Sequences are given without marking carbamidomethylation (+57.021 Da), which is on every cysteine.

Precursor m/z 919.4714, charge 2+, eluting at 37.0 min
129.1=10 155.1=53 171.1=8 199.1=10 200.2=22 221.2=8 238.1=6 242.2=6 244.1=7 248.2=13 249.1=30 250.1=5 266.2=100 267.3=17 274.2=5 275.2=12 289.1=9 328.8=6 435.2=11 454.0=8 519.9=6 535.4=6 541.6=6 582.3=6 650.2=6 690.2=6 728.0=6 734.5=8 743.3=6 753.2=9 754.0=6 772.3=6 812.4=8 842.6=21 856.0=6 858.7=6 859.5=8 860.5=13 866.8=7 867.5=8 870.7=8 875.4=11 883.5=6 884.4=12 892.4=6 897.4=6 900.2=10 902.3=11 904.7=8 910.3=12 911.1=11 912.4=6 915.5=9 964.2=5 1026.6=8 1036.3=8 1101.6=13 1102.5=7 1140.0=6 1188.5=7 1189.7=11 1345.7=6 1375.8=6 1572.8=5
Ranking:
1. HQPTWSPEVVELCKK (confidence 90%)
Calculated monoisotopic mass: 1836.9193 Da
Matched intensity: 36%
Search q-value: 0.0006
Taxon: Sus scrofa
Observed mass: 1836.928 Da
Residues the ladder does not order: H1-Q2, P3-W5, P7-E8, V9-L12
What each peak is:
- 266.2: b2+
- 249.1: b2-NH3+
- 1101.6: y9+
- 248.2: b2-H2O+
- 275.2: y2+
- 910.3: precursor-H2O++
- 875.4: y7+
- 435.2: y3+
- 129.1: y1-H2O+
- 1102.5: y9+ M+1
- 1188.5: y10+
- 1375.8: a12+
- 238.1: a2+
- 650.2: b5+
- 1572.8: y13+

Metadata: The origin of the sample is Sus scrofa domesticus. Extracellular vesicles isolated by differential ultracentrifugation and 0.22 µm filtration; lysed in 8 M urea, trypsin digested; nano-LC C18 75 min gradient on UltiMate 3000 coupled to Orbitrap Fusion Lumos, positive mode, data-dependent acquisition. Sample details: strain: Duroc; material: seminal plasma extracellular vesicles; method: nano-LC C18, Orbitrap Fusion Lumos, positive mode, data-dependent acquisition. The peptides result from digestion with trypsin. Fragmentation mode: HCD. The fragment scans are low resolution (about ±0.5 m/z).